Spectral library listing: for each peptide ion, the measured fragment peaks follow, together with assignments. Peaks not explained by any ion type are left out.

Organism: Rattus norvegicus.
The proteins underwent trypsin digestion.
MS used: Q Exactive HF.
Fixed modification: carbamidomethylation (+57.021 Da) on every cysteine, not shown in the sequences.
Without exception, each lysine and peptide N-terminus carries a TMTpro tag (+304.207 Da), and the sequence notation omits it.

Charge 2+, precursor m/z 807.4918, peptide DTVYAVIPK
136.076/50 [Imm-Y]
305.215/78 [intact tag]
420.241/127 [b1]
451.320/141 [y1]
521.289/127 [b2]
548.373/999 [y2]
592.363/60 [a3]
620.357/247 [b3]
661.457/183 [y3]
755.427/49 [a4]
760.526/55 [y4]
783.421/288 [b4]
826.463/40 [a5]
831.563/58 [y5]
854.458/578 [b5]
953.527/280 [b6]
1066.611/413 [b7]
Assignment confidence: secure

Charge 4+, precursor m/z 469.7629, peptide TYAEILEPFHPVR
110.071/136 [Imm-H]
120.081/56 [Imm-F]
173.092/88 [int(AE-28)]
175.119/62 [y1]
197.128/37 [int(PV)]
199.180/88 [int(IL-28)]
201.087/137 [int(AE)]
215.139/138 [int(EI-28)]
227.175/60 [int(IL)]
243.134/90 [int(EI)]
314.171/67 [int(AEI)]
354.214/35 [y3-17]
371.240/284 [y3]
382.187/59 [int(PFH)]
508.299/225 [y4]
541.331/497 [a2]
569.325/354 [b2]
612.368/28 [a3]
640.363/88 [b3]
655.367/102 [y5]
735.393/38 [y6-17]
752.420/999 [y6]
769.405/71 [b4]
863.451/160 [y7-18]
881.462/209 [y7]
994.547/150 [y8]
1107.631/33 [y9]
Assignment confidence: secure